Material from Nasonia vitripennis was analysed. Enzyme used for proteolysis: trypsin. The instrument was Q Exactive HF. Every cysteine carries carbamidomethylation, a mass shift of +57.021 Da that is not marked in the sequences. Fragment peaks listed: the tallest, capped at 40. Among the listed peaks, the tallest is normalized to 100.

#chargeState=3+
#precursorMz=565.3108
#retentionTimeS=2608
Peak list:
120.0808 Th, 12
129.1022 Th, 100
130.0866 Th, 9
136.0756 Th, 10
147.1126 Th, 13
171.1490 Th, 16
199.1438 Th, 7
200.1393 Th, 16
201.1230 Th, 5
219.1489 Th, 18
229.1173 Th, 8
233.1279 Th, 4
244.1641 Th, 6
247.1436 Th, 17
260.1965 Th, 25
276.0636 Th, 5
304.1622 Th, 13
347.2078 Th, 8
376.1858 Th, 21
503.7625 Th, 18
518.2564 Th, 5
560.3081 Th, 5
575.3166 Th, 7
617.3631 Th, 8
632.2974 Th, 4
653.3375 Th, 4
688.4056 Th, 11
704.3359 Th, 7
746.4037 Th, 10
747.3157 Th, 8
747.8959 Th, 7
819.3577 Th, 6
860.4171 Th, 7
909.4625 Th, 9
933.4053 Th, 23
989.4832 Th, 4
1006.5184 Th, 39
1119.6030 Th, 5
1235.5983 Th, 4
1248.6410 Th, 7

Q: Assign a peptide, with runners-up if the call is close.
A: AKFVELPYENKDLK (confidence 99%)

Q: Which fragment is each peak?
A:
m/z 129.1022: y1-H2O
m/z 1006.5184: y8
m/z 260.1965: y2
m/z 376.1858: internal-FVE
m/z 503.7625: y8²⁺
m/z 219.1489: internal-FV-CO
m/z 247.1436: internal-FV
m/z 200.1393: b2
m/z 147.1126: y1
m/z 120.0808: imm. F
m/z 688.4056: b6
m/z 136.0756: imm. Y
m/z 746.4037: y6
m/z 130.0866: y1-NH3
m/z 909.4625: y7
m/z 229.1173: internal-VE
m/z 347.2078: b3
m/z 617.3631: y5
m/z 747.8959: y12²⁺
m/z 1248.6410: y10
m/z 575.3166: b5
m/z 1119.6030: y9
m/z 560.3081: y9²⁺
m/z 201.1230: internal-VE-CO
m/z 989.4832: y8-NH3
Probable second peptide in the scan: VVNDWVDER/2 at m/z 566.27, with b2 199.1438, y2 304.1622, y4 518.2564, y5 704.3359, y6 819.3577, y7 933.4053